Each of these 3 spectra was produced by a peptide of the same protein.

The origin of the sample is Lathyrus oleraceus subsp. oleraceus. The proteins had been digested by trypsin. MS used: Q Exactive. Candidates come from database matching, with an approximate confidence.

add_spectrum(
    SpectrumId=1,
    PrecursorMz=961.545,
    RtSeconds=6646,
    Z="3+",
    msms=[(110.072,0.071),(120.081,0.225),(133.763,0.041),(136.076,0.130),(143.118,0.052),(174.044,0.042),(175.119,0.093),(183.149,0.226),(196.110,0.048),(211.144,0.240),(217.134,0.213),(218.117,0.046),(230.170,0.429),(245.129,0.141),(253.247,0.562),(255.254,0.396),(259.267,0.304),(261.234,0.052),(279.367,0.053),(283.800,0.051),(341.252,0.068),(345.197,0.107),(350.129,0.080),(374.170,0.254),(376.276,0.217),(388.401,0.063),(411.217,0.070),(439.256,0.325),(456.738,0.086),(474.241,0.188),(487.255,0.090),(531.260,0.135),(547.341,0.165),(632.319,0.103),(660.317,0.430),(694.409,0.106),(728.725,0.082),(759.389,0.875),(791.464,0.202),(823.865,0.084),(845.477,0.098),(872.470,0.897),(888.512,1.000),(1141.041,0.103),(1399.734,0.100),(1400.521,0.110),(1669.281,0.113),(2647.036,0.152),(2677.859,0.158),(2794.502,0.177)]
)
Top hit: (+229.16)-DEWVLPFEIVPIIDVPPFGNK(+229.16)
Certainty: 99%
Assigned peaks: 376.276: y_1; 547.341: y_3; 694.409: y_4; 791.464: y_5; 888.512: y_6; 345.197: b_1; 474.241: b_2; 660.317: b_3; 759.389: b_4; 872.470: b_5; 632.319: a_3; 183.149: internal LP-CO; 211.144: internal LP; 217.134: internal PF-CO; 245.129: internal PF; 374.170: internal PFE; 439.256: internal EIVP; 487.255: internal LPFE; 120.081: imm. F; 230.170: whole tag

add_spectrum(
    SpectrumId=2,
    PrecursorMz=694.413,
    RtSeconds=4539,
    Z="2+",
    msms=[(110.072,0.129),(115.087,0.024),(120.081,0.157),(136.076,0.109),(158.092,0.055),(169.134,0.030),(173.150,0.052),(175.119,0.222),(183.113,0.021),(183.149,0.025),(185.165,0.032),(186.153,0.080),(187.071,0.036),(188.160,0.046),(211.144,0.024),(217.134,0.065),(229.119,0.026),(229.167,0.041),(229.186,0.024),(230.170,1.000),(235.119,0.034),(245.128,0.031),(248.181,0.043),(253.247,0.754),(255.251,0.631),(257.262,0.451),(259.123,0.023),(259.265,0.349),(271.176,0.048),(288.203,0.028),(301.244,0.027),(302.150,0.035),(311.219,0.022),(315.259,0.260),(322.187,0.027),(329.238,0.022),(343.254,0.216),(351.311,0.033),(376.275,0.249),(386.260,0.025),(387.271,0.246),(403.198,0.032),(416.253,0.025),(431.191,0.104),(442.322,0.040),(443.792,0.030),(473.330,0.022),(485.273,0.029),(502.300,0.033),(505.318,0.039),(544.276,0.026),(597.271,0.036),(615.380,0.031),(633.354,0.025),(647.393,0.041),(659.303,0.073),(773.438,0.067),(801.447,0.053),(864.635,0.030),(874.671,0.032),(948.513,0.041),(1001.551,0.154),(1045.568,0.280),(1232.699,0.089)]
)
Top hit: (+229.16)-LPFGEIDVLR
Certainty: 99%
Assigned peaks: 175.119: y_1; 288.203: y_2; 387.271: y_3; 502.300: y_4; 615.380: y_5; 801.447: y_7; 948.513: y_8; 1045.568: y_9; 343.254: b_1; 773.438: b_5; 1001.551: b_7; 158.092: y_1-NH3; 271.176: y_2-NH3; 485.273: y_4-NH3; 315.259: a_1; 302.150: internal PFG; 431.191: internal PFGE; 544.276: internal PFGEI; 659.303: internal PFGEID; 120.081: imm. F; 230.170: whole tag

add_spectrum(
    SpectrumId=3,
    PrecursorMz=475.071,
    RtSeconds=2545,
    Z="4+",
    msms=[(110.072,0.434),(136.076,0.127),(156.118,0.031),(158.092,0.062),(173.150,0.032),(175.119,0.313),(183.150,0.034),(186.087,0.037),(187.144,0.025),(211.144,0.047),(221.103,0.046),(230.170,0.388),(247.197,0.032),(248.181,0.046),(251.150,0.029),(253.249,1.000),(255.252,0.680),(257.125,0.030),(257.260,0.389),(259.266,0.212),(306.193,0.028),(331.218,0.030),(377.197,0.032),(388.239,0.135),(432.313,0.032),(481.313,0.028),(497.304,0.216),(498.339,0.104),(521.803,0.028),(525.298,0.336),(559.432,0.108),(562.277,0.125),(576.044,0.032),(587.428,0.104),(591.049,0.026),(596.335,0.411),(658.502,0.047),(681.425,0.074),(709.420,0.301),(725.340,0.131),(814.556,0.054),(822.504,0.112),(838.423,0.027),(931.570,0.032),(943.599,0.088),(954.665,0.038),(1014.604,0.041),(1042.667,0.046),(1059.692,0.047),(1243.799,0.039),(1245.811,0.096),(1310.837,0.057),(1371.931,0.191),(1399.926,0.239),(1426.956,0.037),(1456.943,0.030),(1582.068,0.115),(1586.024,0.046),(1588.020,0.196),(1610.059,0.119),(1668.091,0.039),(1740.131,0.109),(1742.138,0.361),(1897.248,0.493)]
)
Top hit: (+229.16)-K(+229.16)VQEVK(+229.16)PLIR
Certainty: 99%
Assigned peaks: 175.119: y_1; 498.339: y_4; 954.665: y_6; 1310.837: y_9; 587.428: b_1; 814.556: b_3; 943.599: b_4; 1042.667: b_5; 1399.926: b_6; 1610.059: b_8; 158.092: y_1-NH3; 481.313: y_4-NH3; 559.432: a_1; 658.502: a_2; 1371.931: a_6; 1582.068: a_8; 1897.248: prec; 230.170: whole tag
Probable co-eluting peptide: (+229.16)-TGHALLHTLYGQAMR, charge 4, m/z 475.26; its peaks: 377.197: y_3; 388.239: b_2; 525.298: b_3; 562.277: y_5; 596.335: b_4; 709.420: b_5; 725.340: y_6; 822.504: b_6; 838.423: y_7

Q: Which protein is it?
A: leucine--tRNA ligase (KIW84_054755, A0A9D5AIW8, Pisum sativum).

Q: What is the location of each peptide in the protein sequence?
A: DEWVLPFEIVPIIDVPPFGNK (455-475), KVQEVKPLIR (521-530), LPFGEIDVLR (1054-1063).

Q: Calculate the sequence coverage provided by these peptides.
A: The covered part amounts to 41 of 1121 residues (4%).